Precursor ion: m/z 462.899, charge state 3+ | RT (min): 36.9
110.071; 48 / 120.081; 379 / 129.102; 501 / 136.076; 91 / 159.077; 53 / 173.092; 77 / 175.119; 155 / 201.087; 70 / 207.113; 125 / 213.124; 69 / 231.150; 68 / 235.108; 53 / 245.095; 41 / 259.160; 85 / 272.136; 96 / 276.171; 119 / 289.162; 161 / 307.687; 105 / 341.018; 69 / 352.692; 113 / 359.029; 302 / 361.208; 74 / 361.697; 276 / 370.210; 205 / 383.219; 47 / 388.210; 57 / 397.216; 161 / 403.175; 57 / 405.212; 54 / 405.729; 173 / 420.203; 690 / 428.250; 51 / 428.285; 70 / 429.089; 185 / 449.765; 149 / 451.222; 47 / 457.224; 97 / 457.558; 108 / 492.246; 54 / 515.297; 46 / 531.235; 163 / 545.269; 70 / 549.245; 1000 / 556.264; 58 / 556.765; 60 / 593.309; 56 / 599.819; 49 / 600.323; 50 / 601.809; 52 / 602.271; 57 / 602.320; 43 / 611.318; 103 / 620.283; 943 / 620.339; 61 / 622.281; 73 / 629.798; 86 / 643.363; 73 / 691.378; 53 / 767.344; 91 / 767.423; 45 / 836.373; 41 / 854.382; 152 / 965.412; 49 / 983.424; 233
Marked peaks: 175.12 y1 +R; 289.16 y2 +N; 420.20 y3 +M; 549.25 y4 +E; 620.28 y5 +A; 767.34 y6 +F; 854.38 y7 +S; 983.42 y8 +E; 556.26 y9^2+ +K; 629.80 y10^2+ +F; 276.17 b2 +KF; 620.34 b5 +KES; 272.14 y2-NH3; 403.18 y3-NH3; 531.24 y4-H2O; 602.27 y5-H2O; 836.37 y7-H2O; 965.41 y8-H2O; 515.30 b4-H2O; 457.22 p-NH3^3+; 173.09 int. AE-CO; 201.09 int. AE; 207.11 int. SF-CO; 235.11 int. SF; 405.21 int. FKE; 492.25 int. FKES; 120.08 Imm-F; 457.56 p-NH3^3+ M+1; 556.77 y9^2+ M+1
Top hit: KFKESFAEMNR
Reliability: very high
Elemental formula: C61H95N17O18S | Protein match: Cytochrome c oxidase subunit 4 isoform 1, mitochondrial (COX4I1, P13073) | Residues: 85-95 | Species: Homo sapiens | Neutral mass: 1385.675 Da | Order not fixed by the main ion series: none

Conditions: Sample species: Homo sapiens. Conditions of this sample: extract: HLA-I bound peptides (immunoprecipitation). A protease was not used on the sample before the peptides were measured. These are HCD spectra acquired on Orbitrap Fusion Lumos.